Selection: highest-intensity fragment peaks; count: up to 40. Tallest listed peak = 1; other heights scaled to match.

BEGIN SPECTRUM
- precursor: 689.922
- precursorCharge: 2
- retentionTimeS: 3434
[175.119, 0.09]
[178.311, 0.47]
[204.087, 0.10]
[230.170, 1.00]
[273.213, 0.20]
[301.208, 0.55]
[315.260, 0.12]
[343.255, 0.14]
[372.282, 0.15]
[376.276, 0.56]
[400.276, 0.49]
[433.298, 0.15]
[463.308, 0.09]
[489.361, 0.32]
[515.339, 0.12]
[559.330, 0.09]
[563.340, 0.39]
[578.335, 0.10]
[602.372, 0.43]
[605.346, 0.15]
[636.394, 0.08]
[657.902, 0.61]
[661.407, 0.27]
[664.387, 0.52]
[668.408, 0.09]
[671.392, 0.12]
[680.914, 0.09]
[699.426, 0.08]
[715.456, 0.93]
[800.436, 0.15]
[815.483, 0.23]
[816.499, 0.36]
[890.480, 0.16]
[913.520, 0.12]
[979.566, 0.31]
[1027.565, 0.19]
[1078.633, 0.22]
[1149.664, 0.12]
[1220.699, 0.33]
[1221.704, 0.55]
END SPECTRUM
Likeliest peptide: (tmt)-AVYTPELK(tmt)
Certainty: secure
Other candidates: nothing close
Calculated monoisotopic mass: 1377.8273 Da
Bond coverage: 6 of 7
Observed mass: 1377.829 Da
Residues whose order the peaks leave open: P5-E6
Interpreted peaks:
mz,ion
230.170,cleaved tag
715.456,y4
376.276,y1
301.208,b1
664.387,b4
400.276,b2
563.340,b3
816.499,y5
489.361,y2
979.566,y6
1078.633,y7
273.213,a1
890.480,b6
372.282,a2
680.914,precursor-H2O^2
636.394,a4

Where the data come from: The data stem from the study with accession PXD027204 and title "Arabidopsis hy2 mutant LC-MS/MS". The sample was sourced from Arabidopsis thaliana. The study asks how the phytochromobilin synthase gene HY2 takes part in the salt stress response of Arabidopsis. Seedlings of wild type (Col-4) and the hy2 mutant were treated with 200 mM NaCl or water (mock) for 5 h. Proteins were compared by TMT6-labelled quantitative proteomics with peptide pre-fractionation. Sample conditions: strain: Col-4; material: seedlings; genotype: wild type; medium: half-strength Murashige and Skoog, 1% sucrose, agar; fraction: 5. Digestion enzyme: trypsin. The fragmentation method was HCD, and the measurements were made on Orbitrap Fusion Lumos.